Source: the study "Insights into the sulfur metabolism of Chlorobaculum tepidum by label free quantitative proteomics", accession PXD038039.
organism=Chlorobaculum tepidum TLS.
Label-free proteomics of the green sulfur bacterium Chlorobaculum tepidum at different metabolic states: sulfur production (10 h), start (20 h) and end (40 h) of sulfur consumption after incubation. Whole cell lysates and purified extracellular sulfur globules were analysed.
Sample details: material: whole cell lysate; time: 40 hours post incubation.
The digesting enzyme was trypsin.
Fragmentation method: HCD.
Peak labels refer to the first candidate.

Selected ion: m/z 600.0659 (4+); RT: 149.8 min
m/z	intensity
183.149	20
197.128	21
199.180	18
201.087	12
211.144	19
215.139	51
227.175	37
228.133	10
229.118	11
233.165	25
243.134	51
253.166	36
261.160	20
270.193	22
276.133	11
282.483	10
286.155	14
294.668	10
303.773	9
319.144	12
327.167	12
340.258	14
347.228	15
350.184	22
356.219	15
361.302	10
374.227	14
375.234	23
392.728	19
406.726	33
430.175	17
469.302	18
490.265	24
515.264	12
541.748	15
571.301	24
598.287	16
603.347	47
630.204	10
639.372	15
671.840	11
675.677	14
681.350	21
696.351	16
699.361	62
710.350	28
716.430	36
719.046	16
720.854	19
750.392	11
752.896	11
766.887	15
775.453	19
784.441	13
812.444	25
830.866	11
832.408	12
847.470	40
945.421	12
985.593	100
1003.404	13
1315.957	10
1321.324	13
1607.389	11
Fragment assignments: 375.23 y3 | 490.27 y4 | 603.35 y5 | 716.43 y6 | 847.47 y7 | 681.35 y17^3 | 719.05 y18^3 | 243.13 b2 | 356.22 b3 | 710.35 b12-H2O^2 | 766.89 b13-H2O^2 | 832.41 b14-H2O^2 | 215.14 a2
ID: ELISDEKERAEHLMLIDLSR (fairly confident)
Mods: none | Monoisotopic mass: 2396.2370 Da | Mass error: -1.0 ppm | Bonds covered: 7 of 19 | Taxon: Chlorobaculum tepidum | Neutral mass: 2396.234 Da
Another precursor seems to contribute: LRPGM(ox)QIPLSELVTVK [z=3] - 270.19 b2 | 347.23 y3 | 571.30 b5 | 699.36 b6 | 775.45 y7 | 812.44 b7 | 985.59 y9